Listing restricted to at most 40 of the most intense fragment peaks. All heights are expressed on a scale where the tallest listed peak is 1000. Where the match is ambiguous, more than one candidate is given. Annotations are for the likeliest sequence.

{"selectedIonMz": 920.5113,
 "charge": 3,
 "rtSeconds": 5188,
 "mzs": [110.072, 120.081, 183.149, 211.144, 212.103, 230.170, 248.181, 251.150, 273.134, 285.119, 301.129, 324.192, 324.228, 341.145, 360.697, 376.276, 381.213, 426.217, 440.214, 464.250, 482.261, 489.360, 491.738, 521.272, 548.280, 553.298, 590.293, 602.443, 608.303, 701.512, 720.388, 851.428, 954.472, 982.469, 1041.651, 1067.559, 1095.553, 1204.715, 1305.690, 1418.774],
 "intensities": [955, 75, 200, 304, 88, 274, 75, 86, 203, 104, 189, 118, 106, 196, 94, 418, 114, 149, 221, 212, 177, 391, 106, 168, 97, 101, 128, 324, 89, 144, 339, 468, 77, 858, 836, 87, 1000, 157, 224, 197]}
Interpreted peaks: 376.276 [y1]; 489.360 [y2]; 602.443 [y3]; 701.512 [y4]; 1041.651 [y7]; 1204.715 [y8]; 720.388 [b4]; 851.428 [b5]; 982.469 [b6]; 1095.553 [b7]; 1305.690 [b9]; 1418.774 [b10]; 954.472 [a6]; 1067.559 [a7]; 183.149 [internal IP-CO]; 211.144 [internal IP]; 212.103 [internal PN]; 251.150 [internal IH]; 273.134 [internal HY-CO]; 301.129 [internal HY]; 324.228 [internal IPI]; 341.145 [internal PNE]; 440.214 [internal PNEV]; 553.298 [internal PNEVI]; 110.072 [immonium H]; 120.081 [immonium F]; 230.170 [intact tag]
Possible identities:
#1 (tmt)-FTQNMMIPIIHYPNEVIIK(tmt) | 99%
Modifications: a TMT 6/10/11-plex tag on the N-terminus and a TMT 6/10/11-plex tag on K19 | Cleavages seen: 12 of 18 | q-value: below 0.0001 | Neutral mass: 2758.512 Da | Order not fixed by the main ion series: F1-N4, P8-I9, P13-E15

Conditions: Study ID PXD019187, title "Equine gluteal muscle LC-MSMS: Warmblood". In terms of species, the sample is from Equus caballus. The study asks which molecular changes drive myofibrillar myopathy (MFM) in Warmblood horses. Gluteus medius biopsies from 5 MFM and 4 control Warmblood horses were profiled by TMT10 quantitative proteomics alongside a separate mRNA-seq dataset. The peptides result from digestion with trypsin. The data come from Q Exactive HF.